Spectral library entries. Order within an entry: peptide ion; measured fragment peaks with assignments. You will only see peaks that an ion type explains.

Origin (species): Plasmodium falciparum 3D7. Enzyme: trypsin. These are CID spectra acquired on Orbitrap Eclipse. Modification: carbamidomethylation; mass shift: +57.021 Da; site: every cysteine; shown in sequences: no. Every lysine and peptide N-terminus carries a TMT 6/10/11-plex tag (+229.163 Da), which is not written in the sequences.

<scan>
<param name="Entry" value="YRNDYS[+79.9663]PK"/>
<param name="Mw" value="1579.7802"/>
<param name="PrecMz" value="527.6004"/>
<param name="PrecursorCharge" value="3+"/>
<m_z>230.170 275.171 332.193 376.276 380.701 381.195 389.706 462.234 471.238 473.329 505.749 542.351 554.276 554.737 622.317 705.413 761.378 778.404 803.392</m_z>
<relInt>4 2 2 7 3 3 75 1 8 61 100 5 2 1 2 25 3 1 4</relInt>
<assignment>"intact tag" "b2^2" "b3^2" "y1" "b4-H2O^2" "b4-NH3^2" "b4^2" "b5-H2O^2" "b5^2" "y2" "b6-H3PO4^2" "y3-H3PO4" "b7-H3PO4^2" "b6^2" "y3-H2O" "y4-H3PO4" "b4-NH3" "b4" "y4"</assignment>
</scan>
Conf.: 99%

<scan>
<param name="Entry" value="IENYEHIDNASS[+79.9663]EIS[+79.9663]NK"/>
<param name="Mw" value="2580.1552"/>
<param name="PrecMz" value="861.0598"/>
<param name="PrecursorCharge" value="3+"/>
<m_z>376.276 490.320 508.257 559.341 564.800 622.313 657.319 672.425 679.334 679.836 714.853 715.354 749.365 758.370 792.881 801.468 878.447 949.440 962.932 963.433 968.467 997.450 997.947 1015.506 1066.444 1240.591 1338.569</m_z>
<relInt>11 12 20 17 13 25 15 13 16 22 86 100 11 12 7 6 16 6 15 24 11 7 12 9 6 6 7</relInt>
<assignment>"y1" "y2" "b6^2" "y3-H3PO4" "b7^2" "b8^2" "y3" "y4-H3PO4" "b9^2" "b9^2+i" "b10^2" "b10^2+i" "b11-H2O^2" "b11^2" "b12-H3PO4^2" "y5-H3PO4" "b5" "y14-H3PO4^2" "b14^2" "b14^2+i" "y6-H3PO4" "b15-H3PO4^2" "b15-H3PO4^2+i" "b6" "y6" "y9-H3PO4" "y9"</assignment>
</scan>
Conf.: 95%